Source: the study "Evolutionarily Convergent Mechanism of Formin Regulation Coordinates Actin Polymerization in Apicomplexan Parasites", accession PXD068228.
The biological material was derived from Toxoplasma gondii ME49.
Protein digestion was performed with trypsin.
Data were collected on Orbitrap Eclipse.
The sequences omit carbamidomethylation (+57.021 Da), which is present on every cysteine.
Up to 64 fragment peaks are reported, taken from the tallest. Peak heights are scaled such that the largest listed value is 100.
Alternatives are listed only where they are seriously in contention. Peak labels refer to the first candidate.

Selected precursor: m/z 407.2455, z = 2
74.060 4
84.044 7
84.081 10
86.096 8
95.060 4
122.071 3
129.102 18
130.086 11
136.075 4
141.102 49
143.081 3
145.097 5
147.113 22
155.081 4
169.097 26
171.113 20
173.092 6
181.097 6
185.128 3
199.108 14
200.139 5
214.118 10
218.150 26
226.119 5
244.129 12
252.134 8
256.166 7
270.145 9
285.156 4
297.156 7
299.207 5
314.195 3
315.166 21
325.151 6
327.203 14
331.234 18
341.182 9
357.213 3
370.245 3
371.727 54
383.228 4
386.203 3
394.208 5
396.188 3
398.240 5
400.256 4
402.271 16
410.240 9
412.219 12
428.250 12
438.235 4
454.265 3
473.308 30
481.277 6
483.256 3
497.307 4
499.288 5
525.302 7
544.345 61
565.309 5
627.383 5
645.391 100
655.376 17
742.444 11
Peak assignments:
645.391: y7
544.345: y6
371.727: y8^2
141.102: a2
473.308: y5
218.150: y2
169.097: b2
147.113: y1
315.166: int TAAA
171.113: int PT-28
331.234: y3
129.102: y1-18
402.271: y4
199.108: int PT
327.203: int AAAL
244.129: int TAA
412.219: b5
130.086: y1-17
742.444: y8
84.081: imm. K-17
214.118: int AAA
341.182: b4
270.145: b3
252.134: b3-18
86.096: imm. L/I
256.166: int AAL
525.302: int PTAAAL
173.092: int TA
181.097: int PT-18
145.097: int TA-28
398.240: precursor-18^2
627.383: y7-18
394.208: b5-18
200.139: y2-18
226.119: int TAA-18
155.081: int TA-18
74.060: imm. T
483.256: b6
185.128: int AL
314.195: y7-18^2
143.081: int AA
Possible sequences:
1. APTAAALAK [99%]
Elemental formula: C36H64N10O11 | Mass error: +1.0 ppm | Share of listed intensity explained: 84% | Protein's organism: Toxoplasma gondii | Measured neutral mass: 812.476 Da | Residues whose order the peaks leave open: none